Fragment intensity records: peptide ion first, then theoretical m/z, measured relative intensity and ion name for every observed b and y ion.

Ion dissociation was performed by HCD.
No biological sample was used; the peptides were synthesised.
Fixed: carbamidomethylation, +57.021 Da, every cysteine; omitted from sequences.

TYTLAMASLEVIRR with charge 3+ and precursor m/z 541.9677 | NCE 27
#1 175.119/0.02 "y1"
#2 265.118/0.10 "b2"
#3 366.166/0.03 "b3"
#4 472.288/0.03 "y8²⁺"
#5 537.808/0.09 "y9²⁺"
#6 573.327/0.23 "y10²⁺"
#7 629.869/0.22 "y11²⁺"
#8 680.392/1.00 "y12²⁺"
#9 761.924/0.05 "y13²⁺"

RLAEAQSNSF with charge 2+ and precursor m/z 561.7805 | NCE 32
#1 166.086/0.48 "y1"
#2 253.118/0.48 "y2"
#3 270.192/0.05 "b2"
#4 271.158/0.06 "b5²⁺"
#5 335.188/0.08 "b6²⁺"
#6 341.230/0.12 "b3"
#7 367.161/0.02 "y3"
#8 378.704/0.05 "b7²⁺"
#9 435.725/0.01 "b8²⁺"
#10 454.193/0.02 "y4"
#11 470.272/0.43 "b4"
#12 479.241/0.37 "b9²⁺"
#13 541.309/0.52 "b5"
#14 669.368/1.00 "b6"
#15 756.400/0.41 "b7"
#16 870.443/0.59 "b8"
#17 957.475/0.20 "b9"

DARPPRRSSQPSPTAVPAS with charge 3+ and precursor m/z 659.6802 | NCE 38
#1 106.050/0.03 "y1"
#2 177.087/0.07 "y2"
#3 274.140/1.00 "y3"
#4 343.172/0.16 "b3"
#5 373.208/0.04 "y4"
#6 440.225/0.02 "b4"
#7 512.276/0.18 "b9²⁺"
#8 576.305/0.03 "b10²⁺"
#9 668.347/0.03 "b12²⁺"
#10 693.379/0.02 "b6"
#11 716.874/0.01 "b13²⁺"
#12 729.378/0.01 "y8"
#13 767.398/0.13 "b14²⁺"
#14 802.916/0.67 "b15²⁺"
#15 817.934/0.09 "y16²⁺"
#16 852.450/0.30 "b16²⁺"

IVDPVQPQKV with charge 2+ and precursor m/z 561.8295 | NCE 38
#1 213.160/0.25 "b2"
#2 246.181/0.36 "y2"
#3 328.187/0.11 "b3"
#4 374.240/0.06 "y3"
#5 398.240/0.07 "y7²⁺"
#6 425.239/0.02 "b4"
#7 471.293/1.00 "y4"
#8 599.351/0.05 "y5"
#9 698.420/0.05 "y6"
#10 795.472/0.37 "y7"
#11 910.499/0.16 "y8"
#12 1009.568/0.04 "y9"

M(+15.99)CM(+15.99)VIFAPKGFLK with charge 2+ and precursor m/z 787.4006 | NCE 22
#1 147.113/0.21 "y1"
#2 260.197/0.26 "y2"
#3 308.073/0.42 "b2"
#4 455.109/0.32 "b3"
#5 464.287/0.19 "y4"
#6 554.177/0.68 "b4"
#7 633.868/0.15 "y11²⁺"
#8 657.806/0.11 "b11²⁺"
#9 667.261/0.55 "b5"
#10 689.434/0.68 "y6"
#11 713.883/0.11 "y12²⁺"
#12 714.348/0.15 "b12²⁺"
#13 760.472/0.53 "y7"
#14 814.330/0.26 "b6"
#15 885.367/0.36 "b7"
#16 907.540/1.00 "y8"
#17 1020.624/0.68 "y9"
#18 1119.693/0.32 "y10"
#19 1266.728/0.19 "y11"

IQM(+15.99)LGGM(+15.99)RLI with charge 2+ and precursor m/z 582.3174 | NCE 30
#1 132.102/0.13 "y1"
#2 242.150/0.33 "b2"
#3 245.186/0.09 "y2"
#4 389.185/0.38 "b3"
#5 401.287/0.07 "y3"
#6 460.228/0.11 "b8²⁺"
#7 461.746/0.36 "y8²⁺"
#8 502.269/0.13 "b4"
#9 516.770/0.12 "b9²⁺"
#10 605.344/0.17 "y5"
#11 662.365/1.00 "y6"
#12 775.449/0.63 "y7"
#13 919.449/0.09 "b8"
#14 922.485/0.38 "y8"
#15 1032.533/0.06 "b9"

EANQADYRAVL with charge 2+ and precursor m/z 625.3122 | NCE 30
#1 132.102/0.16 "y1"
#2 201.087/0.13 "b2"
#3 231.170/0.08 "y2"
#4 315.130/0.11 "b3"
#5 443.188/0.08 "b4"
#6 458.309/0.17 "y4"
#7 468.251/0.04 "y8²⁺"
#8 474.712/0.06 "b8²⁺"
#9 510.231/0.19 "b9²⁺"
#10 514.226/0.07 "b5"
#11 525.272/0.07 "y9²⁺"
#12 621.372/0.65 "y5"
#13 736.399/0.77 "y6"
#14 807.436/1.00 "y7"
#15 935.495/0.28 "y8"
#16 948.417/0.05 "b8"
#17 1019.454/0.17 "b9"
#18 1049.537/0.20 "y9"
#19 1118.522/0.05 "b10"

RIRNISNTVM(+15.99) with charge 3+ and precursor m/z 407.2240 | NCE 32
#1 166.053/1.00 "y1"
#2 265.122/0.02 "y2"
#3 270.672/0.04 "b4²⁺"
#4 327.214/0.04 "b5²⁺"
#5 370.730/0.12 "b6²⁺"
#6 427.751/0.59 "b7²⁺"
#7 478.275/1.00 "b8²⁺"
#8 527.809/0.14 "b9²⁺"
#9 955.543/0.02 "b8"

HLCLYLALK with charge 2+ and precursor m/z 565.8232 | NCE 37
#1 147.113/0.86 "y1"
#2 251.150/1.00 "b2"
#3 260.197/0.53 "y2"
#4 331.234/0.28 "y3"
#5 344.168/0.10 "b5²⁺"
#6 411.181/0.26 "b3"
#7 444.318/0.19 "y4"
#8 524.265/0.59 "b4"
#9 607.381/0.16 "y5"
#10 687.328/0.83 "b5"
#11 720.465/0.10 "y6"
#12 800.412/0.57 "b6"
#13 871.449/0.40 "b7"
#14 880.496/0.40 "y7"
#15 993.580/0.21 "y8"

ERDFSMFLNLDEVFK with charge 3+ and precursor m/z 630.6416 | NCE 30
#1 147.113/0.09 "y1"
#2 294.181/0.24 "y2"
#3 375.705/0.01 "y6²⁺"
#4 393.250/0.10 "y3"
#5 457.197/0.01 "b7²⁺"
#6 489.269/0.01 "y8²⁺"
#7 522.292/0.14 "y4"
#8 548.246/0.03 "b4"
#9 570.761/0.01 "b9²⁺"
#10 627.303/0.03 "b10²⁺"
#11 635.278/0.27 "b5"
#12 637.319/0.42 "y5"
#13 750.403/0.35 "y6"
#14 766.319/1.00 "b6"
#15 864.446/0.87 "y7"
#16 913.387/0.92 "b7"
#17 977.530/0.29 "y8"
#18 1026.471/0.14 "b8"
#19 1124.599/0.08 "y9"
#20 1140.514/0.11 "b9"

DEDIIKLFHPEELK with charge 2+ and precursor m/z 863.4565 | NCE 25
#1 360.104/0.67 "b3"
#2 473.188/1.00 "b4"
#3 586.272/0.33 "b5"
#4 615.335/1.00 "y5"
#5 733.862/0.33 "b12²⁺"
#6 741.422/0.33 "y12²⁺"
#7 752.394/0.33 "y6"
#8 790.404/0.67 "b13²⁺"
#9 805.943/0.33 "y13²⁺"
#10 827.451/0.33 "b7"
#11 899.462/0.67 "y7"
#12 1012.546/0.67 "y8"
#13 1111.578/0.67 "b9"
#14 1140.641/0.67 "y9"

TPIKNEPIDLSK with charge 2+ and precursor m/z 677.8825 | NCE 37
#1 147.113/0.52 "y1"
#2 199.108/0.75 "b2"
#3 234.145/1.00 "y2"
#4 312.192/0.31 "b3"
#5 347.229/0.51 "y3"
#6 390.716/0.08 "b7²⁺"
#7 440.287/0.10 "b4"
#8 447.258/0.02 "b8²⁺"
#9 462.256/0.42 "y4"
#10 504.772/0.16 "b9²⁺"
#11 522.290/0.21 "y9²⁺"
#12 554.330/0.15 "b5"
#13 575.340/0.06 "y5"
#14 578.832/0.03 "y10²⁺"
#15 627.359/0.13 "y11²⁺"
#16 672.393/1.00 "y6"
#17 683.372/0.27 "b6"
#18 780.425/0.03 "b7"
#19 801.435/0.15 "y7"
#20 893.509/0.05 "b8"
#21 915.478/0.53 "y8"
#22 1008.536/0.15 "b9"
#23 1043.573/0.43 "y9"
#24 1121.620/0.03 "b10"
#25 1156.657/0.14 "y10"
#26 1208.652/0.01 "b11"
#27 1253.710/0.01 "y11"

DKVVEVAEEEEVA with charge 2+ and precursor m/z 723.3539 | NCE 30
#1 189.123/0.44 "y2"
#2 244.129/0.10 "b2"
#3 318.166/0.04 "y3"
#4 343.198/0.16 "b3"
#5 435.732/0.04 "b8²⁺"
#6 442.266/0.34 "b4"
#7 500.253/0.06 "b9²⁺"
#8 564.775/0.04 "b10²⁺"
#9 571.309/0.30 "b5"
#10 629.296/0.05 "b11²⁺"
#11 670.377/0.56 "b6"
#12 741.414/0.21 "b7"
#13 870.457/0.26 "b8"
#14 999.499/0.34 "b9"
#15 1128.542/0.50 "b10"
#16 1257.584/1.00 "b11"